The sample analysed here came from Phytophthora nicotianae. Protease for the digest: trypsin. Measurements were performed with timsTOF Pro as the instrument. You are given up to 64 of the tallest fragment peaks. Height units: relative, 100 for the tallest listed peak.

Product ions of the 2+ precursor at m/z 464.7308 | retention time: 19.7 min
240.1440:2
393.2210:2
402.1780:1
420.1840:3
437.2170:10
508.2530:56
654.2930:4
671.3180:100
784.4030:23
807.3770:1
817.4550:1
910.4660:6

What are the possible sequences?
GSLYAFDR
Confidence in the match: confident

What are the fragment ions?
y3-NH3+ at 420.1840, y3+ at 437.2170, y4+ at 508.2530, y5-NH3+ at 654.2930, y5+ at 671.3180, y6+ at 784.4030